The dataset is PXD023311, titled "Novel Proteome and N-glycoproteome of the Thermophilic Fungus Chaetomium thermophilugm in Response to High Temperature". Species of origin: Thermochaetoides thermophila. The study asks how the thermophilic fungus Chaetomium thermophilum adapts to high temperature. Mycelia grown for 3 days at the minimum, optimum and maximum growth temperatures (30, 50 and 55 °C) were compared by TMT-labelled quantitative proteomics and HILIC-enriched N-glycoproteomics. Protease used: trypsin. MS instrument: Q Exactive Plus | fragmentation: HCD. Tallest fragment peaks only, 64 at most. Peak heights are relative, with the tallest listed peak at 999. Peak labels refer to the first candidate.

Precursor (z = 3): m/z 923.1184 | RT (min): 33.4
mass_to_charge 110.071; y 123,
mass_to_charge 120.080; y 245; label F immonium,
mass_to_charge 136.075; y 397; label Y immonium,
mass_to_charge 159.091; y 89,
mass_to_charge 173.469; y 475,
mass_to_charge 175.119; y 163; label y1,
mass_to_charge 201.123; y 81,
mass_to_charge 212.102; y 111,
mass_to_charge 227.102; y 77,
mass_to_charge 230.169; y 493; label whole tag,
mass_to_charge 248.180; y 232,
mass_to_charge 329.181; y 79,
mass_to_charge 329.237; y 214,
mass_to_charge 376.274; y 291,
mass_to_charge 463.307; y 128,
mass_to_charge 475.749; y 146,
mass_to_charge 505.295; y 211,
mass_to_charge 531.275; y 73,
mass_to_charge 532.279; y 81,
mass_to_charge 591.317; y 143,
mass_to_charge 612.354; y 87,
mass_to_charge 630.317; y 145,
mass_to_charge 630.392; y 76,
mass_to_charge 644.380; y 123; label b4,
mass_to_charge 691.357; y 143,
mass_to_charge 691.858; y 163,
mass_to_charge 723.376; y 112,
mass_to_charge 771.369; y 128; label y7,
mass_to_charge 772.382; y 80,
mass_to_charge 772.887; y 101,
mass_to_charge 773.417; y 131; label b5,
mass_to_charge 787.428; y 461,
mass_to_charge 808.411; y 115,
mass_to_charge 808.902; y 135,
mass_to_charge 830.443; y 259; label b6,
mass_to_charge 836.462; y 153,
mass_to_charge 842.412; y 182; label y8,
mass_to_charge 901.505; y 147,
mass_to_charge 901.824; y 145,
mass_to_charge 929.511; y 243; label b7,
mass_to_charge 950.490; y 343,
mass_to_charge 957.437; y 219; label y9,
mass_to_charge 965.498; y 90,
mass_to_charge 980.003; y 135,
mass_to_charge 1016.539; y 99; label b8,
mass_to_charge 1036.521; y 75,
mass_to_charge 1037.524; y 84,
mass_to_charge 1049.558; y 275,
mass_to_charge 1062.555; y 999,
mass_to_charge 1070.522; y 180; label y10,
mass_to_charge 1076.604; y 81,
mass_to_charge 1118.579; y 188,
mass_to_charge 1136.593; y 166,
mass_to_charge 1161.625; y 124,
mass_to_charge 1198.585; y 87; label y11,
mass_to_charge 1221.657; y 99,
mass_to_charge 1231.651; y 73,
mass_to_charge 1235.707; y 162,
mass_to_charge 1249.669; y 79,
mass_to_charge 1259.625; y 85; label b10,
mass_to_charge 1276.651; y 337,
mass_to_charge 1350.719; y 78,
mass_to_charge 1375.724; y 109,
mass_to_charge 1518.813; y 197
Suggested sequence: (+229.16)-EATIEGVSNEFYQLN(+0.98)AGATGFYR
ID confidence: 0.99
Modifications: a TMT 6/10/11-plex tag on the N-terminus and deamidation on N15
Elemental formula: C121[13C]4H184N29[15N]O41
Monoisotopic mass: 2766.3340 Da
Explained intensity: 27%
Bonds covered: 12 of 22
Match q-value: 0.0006
Source protein: Aminopeptidase (CTHT_0020550, G0S3C8)
Protein positions: 527-549
Residues the ladder does not order: E1-I4, N9-E10, F11-Y12, G17-Y22